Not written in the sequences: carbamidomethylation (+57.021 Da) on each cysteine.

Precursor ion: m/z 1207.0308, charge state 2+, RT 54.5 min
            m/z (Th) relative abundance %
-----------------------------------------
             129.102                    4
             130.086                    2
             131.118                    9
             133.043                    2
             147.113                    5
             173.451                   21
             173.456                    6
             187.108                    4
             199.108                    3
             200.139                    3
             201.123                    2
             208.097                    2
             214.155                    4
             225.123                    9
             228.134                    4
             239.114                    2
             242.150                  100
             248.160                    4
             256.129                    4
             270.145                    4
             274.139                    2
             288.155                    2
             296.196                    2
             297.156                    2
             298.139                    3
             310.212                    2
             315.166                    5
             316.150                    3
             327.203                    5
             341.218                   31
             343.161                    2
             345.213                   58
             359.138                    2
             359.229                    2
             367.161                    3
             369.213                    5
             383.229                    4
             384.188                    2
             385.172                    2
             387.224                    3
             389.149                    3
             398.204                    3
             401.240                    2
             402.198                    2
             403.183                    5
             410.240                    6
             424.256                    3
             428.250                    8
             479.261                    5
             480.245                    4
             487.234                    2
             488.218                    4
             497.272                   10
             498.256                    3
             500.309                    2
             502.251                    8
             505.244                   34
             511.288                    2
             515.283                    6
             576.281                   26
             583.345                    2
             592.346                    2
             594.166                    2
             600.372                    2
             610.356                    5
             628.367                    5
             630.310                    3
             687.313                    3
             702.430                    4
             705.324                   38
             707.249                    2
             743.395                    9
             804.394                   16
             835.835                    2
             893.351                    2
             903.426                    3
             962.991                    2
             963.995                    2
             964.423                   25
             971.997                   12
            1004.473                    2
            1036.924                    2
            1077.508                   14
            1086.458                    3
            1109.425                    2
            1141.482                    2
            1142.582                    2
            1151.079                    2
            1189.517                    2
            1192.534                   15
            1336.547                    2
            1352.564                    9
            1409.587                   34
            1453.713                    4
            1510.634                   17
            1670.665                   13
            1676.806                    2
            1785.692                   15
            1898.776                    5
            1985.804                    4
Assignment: IQVSSLDCTGCDLCVEACPTK (confident)
Modifications: only the fixed ones | Calculated monoisotopic mass: 2412.0430 Da | Mass error: +1.7 ppm | Share of listed intensity explained: 82% | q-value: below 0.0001 | Protein match: Pyruvate-ferredoxin/flavodoxin oxidoreductase (por, A0AA86AQI5) | Protein positions: 744-764 | Species: Sulfurospirillum multivorans | Measured neutral mass: 2412.047 Da | Order not shown by the fragments: I1-Q2
Peaks accounted for:
* 129.102 = y1-H2O
* 130.086 = y1-NH3
* 133.043 = C(cam) immonium
* 147.113 = y1
* 187.108 = internal-VS
* 199.108 = internal-PT
* 200.139 = internal-QV-CO
* 201.123 = internal-SL
* 214.155 = a2
* 225.123 = b2-NH3
* 228.134 = internal-QV
* 242.150 = b2
* 248.160 = y2
* 256.129 = internal-VSS-H2O
* 270.145 = internal-SSL-H2O
* 274.139 = internal-VSS
* 288.155 = internal-SSL
* 297.156 = internal-QVS-H2O
* 298.139 = internal-SLD-H2O
* 315.166 = internal-QVS
* 316.150 = internal-SLD
* 327.203 = y3-H2O
* 341.218 = b3
* 345.213 = y3
* 359.138 = internal-CPT
* 387.224 = internal-VSSL
* 389.149 = internal-LDC
* 402.198 = internal-QVSS
* 403.183 = internal-SSLD
* 410.240 = b4-H2O
* 428.250 = b4
* 487.234 = y4-H2O
* 488.218 = y4-NH3
* 497.272 = b5-H2O
* 498.256 = b5-NH3
* 505.244 = y4
* 515.283 = b5
* 576.281 = y5
* 600.372 = a6
* 610.356 = b6-H2O
* 628.367 = b6
* 687.313 = y6-H2O
* 705.324 = y6
* 743.395 = b7
* 804.394 = y7
* 835.835 = y14²⁺
* 893.351 = y15²⁺
* 903.426 = b8
* 964.423 = y8
* 1004.473 = b9
* 1036.924 = y18²⁺
* 1077.508 = y9
* 1086.458 = y19²⁺
* 1141.482 = y20-H2O²⁺
* 1192.534 = y10
* 1336.547 = b12
* 1352.564 = y11
* 1409.587 = y12
* 1510.634 = y13
* 1670.665 = y14
* 1785.692 = y15
* 1898.776 = y16
* 1985.804 = y17

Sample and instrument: Species listed for the study: Sulfurospirillum multivorans and Sulfurospirillum cavolei NBRC 109482. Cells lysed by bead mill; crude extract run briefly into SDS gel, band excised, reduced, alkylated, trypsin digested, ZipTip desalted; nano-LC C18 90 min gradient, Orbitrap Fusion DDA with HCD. Recorded for this sample: material: cells; extract: crude extract, short SDS gel cleanup. enzyme=trypsin. Instrument: Orbitrap Fusion (fragmentation by HCD).